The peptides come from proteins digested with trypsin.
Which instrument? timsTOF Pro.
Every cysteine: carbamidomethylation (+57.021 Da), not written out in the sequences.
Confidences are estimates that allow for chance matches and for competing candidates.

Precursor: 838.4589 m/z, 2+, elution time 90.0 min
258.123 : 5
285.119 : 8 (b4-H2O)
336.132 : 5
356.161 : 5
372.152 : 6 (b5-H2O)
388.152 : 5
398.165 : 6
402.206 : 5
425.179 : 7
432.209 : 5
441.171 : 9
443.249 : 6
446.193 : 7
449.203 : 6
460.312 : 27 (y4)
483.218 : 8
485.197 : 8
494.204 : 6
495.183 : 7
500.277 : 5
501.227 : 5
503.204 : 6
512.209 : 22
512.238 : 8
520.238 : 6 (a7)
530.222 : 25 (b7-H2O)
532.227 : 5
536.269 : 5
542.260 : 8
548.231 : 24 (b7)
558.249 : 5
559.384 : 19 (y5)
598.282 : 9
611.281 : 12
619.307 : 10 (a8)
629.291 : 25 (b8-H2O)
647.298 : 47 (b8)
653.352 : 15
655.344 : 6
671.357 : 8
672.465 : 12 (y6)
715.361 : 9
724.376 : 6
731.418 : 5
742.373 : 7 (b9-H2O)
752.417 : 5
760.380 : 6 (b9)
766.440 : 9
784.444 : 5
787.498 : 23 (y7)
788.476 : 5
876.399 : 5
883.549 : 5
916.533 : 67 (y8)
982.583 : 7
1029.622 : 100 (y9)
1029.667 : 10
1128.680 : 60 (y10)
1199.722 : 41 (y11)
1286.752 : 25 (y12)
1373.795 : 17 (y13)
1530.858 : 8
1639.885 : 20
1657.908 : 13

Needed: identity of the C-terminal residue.
Lysine, symbol K.

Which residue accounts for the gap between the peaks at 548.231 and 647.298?
They sit 99.067 apart, and that matches valine (V) (residue mass 99.068).

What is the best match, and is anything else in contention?
GASSSSAVIEDIVTLVK, probability 99%

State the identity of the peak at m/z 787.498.
That peak, m/z 787.498, is y7: the last 7 residues (DIVTLVK), charge 1+.

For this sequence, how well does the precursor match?
The calculated value is m/z 838.4593, and the resulting error is -0.4 ppm.

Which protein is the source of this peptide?
Complement C8 alpha chain (c8a, A0A8D0AGL3, Sander lucioperca), residues 421 to 437.

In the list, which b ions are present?
b7, b8 and b9.